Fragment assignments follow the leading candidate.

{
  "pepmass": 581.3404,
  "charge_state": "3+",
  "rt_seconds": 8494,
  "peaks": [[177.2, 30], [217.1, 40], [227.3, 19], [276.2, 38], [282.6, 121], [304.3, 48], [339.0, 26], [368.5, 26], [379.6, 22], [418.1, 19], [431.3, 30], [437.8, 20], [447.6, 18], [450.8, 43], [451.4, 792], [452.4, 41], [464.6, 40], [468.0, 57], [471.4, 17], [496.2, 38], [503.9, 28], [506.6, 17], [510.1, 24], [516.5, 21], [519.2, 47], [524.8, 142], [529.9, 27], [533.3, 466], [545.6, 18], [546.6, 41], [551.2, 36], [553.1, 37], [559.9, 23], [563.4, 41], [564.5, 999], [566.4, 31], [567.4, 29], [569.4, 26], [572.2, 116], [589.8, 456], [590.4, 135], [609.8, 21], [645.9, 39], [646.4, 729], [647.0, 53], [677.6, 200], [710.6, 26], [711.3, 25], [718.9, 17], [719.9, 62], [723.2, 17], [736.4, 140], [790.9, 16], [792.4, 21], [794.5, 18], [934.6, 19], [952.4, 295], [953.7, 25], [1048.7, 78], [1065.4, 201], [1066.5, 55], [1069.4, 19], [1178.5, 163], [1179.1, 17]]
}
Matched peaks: 451.4 y1, 564.5 y2, 677.6 y3, 276.2 b3, 1065.4 b12, 1178.5 b13, 646.4 b14++, 546.6 y2-H2O, 282.6 b7++ or y2++, 533.3 b12++ or y7++, 589.8 b13++ or y8++, 452.4 y1 M+1, 1066.5 b12 M+1
Hits:
- TSSSSGGLTISSLLK[+304.2071] (0.40)
- [+304.2071]-M[+15.9949]QNEIEILK[+304.2071] (0.15)
The evidence is split between these peptides.
Neutral mass: 1740.999 Da

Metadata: Organism of origin: Mus musculus. Sample details: material: retina; mixed conditions: nine mouse strains at 4, 12 and 18 months, both sexes, plus pooled carrier channel. The peptides come from proteins digested with trypsin. The fragmentation method was CID, and the measurements were made on Orbitrap Eclipse. Fragment masses are of low resolution, good to about 0.5 m/z.